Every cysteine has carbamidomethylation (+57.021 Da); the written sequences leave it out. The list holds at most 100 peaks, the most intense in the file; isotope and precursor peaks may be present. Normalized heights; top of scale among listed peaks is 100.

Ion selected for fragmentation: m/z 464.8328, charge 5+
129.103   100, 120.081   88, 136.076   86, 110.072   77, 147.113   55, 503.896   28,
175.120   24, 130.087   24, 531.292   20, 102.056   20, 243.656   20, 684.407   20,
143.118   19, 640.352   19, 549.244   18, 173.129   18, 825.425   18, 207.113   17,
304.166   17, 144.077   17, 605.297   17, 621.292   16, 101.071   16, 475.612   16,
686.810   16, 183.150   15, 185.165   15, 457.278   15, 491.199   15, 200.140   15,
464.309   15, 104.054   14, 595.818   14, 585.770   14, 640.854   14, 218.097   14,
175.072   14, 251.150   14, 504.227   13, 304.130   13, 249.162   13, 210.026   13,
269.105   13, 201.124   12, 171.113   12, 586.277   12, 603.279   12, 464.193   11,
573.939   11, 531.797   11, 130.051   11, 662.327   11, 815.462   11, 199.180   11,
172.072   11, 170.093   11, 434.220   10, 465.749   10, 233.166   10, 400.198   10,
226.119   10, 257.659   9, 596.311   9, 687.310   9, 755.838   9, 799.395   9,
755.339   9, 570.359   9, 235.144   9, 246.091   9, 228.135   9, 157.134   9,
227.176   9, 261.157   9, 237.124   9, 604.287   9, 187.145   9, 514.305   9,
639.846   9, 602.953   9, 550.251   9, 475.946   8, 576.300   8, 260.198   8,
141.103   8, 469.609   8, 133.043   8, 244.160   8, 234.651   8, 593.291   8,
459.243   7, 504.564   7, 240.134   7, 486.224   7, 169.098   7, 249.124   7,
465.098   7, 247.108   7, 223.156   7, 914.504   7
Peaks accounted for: 175.12 (y1) | 434.22 (y3) | 549.24 (y4) | 662.33 (y5) | 799.40 (y6) | 400.20 (y6(2+)) | 486.22 (y8(2+)) | 585.77 (y10(2+)) | 621.29 (y11(2+)) | 686.81 (y12(2+)) | 755.34 (y13(2+)) | 503.90 (y13(3+)) | 573.94 (y15(3+)) | 602.95 (y16(3+)) | 514.31 (b5) | 531.29 (b10-H2O(2+)) | 101.07 (imm Q) | 104.05 (imm M) | 110.07 (imm H) | 133.04 (imm C(cam)) | 504.23 (y13(3+)+i) | 504.56 (y13(3+)+2i) | 531.80 (b10-H2O(2+)+i) | 550.25 (y4+i) | 586.28 (y10(2+)+i) | 687.31 (y12(2+)+i) | 755.84 (y13(2+)+i)
Peptide call: TKNGLSPIHMAAQGDHLDCVR, high, 99%
Modifications: only the fixed ones | Formula: C96H158N32O31S2 | Monoisotopic mass: 2319.1212 Da

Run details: Cleavage enzyme: trypsin. Mass spectrometer used: Q Exactive Plus.